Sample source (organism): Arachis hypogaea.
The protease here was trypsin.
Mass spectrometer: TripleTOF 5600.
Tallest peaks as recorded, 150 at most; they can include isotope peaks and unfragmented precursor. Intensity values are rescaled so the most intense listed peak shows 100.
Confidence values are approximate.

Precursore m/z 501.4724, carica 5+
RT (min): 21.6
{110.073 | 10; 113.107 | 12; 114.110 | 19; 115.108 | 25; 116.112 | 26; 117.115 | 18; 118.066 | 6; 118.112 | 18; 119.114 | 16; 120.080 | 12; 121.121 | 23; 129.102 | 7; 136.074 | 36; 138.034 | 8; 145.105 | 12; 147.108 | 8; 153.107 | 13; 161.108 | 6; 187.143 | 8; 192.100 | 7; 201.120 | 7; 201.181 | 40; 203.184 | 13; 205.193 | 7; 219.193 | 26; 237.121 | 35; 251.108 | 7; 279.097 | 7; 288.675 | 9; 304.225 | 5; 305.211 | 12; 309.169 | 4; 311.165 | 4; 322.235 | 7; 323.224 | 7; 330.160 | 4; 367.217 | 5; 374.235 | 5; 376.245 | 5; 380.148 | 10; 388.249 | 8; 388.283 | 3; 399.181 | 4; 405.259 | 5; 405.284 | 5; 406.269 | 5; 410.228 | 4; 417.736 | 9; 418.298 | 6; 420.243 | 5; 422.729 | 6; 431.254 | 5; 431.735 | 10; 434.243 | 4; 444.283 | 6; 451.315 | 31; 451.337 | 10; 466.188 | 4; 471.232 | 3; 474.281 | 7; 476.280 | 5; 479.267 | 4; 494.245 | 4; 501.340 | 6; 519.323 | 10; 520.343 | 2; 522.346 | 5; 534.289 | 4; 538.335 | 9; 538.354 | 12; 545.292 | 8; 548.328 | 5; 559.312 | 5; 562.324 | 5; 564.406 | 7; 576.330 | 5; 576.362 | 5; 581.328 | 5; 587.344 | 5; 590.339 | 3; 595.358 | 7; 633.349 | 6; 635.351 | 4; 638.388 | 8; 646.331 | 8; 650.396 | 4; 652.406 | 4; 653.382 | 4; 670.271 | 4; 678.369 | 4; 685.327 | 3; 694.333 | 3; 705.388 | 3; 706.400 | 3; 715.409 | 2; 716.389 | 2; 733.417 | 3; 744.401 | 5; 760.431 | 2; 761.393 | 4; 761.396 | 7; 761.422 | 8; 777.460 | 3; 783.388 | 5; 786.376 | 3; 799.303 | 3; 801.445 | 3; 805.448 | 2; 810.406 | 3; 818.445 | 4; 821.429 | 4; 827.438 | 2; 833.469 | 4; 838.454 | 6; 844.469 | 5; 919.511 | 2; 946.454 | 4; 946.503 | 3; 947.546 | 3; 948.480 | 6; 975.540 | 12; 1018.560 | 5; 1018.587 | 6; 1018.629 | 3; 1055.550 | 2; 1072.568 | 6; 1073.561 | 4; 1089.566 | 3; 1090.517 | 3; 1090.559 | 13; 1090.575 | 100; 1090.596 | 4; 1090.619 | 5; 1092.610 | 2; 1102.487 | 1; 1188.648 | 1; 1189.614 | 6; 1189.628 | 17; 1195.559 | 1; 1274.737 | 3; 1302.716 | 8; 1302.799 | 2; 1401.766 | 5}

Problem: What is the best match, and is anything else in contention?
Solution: (+304.21)-RDGQTLN(+0.98)VLVTYDANSK(+304.21)
Certainty: fairly confident, 85%
Runners-up: (+304.21)-RDGQTLNVLVTYDANSK(+304.21) with an M+1 precursor - doubtful, 10%

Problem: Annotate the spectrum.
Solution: 451.315: y1; 538.354: y2; 652.406: y3; 838.454: y5; 821.429: y12^2; 576.330: b2; 288.675: b2^2; 633.349: b3; 761.422: b4; 431.735: b5^2; 975.540: b6; 1090.575: b7; 1189.628: b8; 1302.716: b9; 1401.766: b10; 833.469: b12^2; 520.343: y2-H2O; 635.351: y3-NH3; 705.388: y4-H2O; 706.400: y4-NH3; 559.312: b2-NH3; 744.401: b4-NH3; 844.469: b5-H2O; 422.729: b5-H2O^2; 479.267: b6-H2O^2; 1072.568: b7-H2O; 548.328: a2; 733.417: a4; 947.546: a6; 1274.737: a9; 330.160: int(TLN(+0.98)); 380.148: int(TYD); 136.074: Imm-Y; 305.211: tag ion; 113.107: tag reporter; 114.110: tag reporter; 115.108: tag reporter; 116.112: tag reporter; 117.115: tag reporter; 118.112: tag reporter; 119.114: tag reporter; 121.121: tag reporter; 1073.561: b7-H2O isotope

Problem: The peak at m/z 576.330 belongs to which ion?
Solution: Identity of m/z 576.330: b2 - the first 2 residues (RD), charge 1+.

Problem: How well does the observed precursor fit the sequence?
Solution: Theoretical m/z 501.4781; mass error -11.3 ppm.

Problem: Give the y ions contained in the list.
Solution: y1, y2, y3, y5 and y12.

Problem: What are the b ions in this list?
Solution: b2, b3, b4, b5, b6, b7, b8, b9, b10 and b12.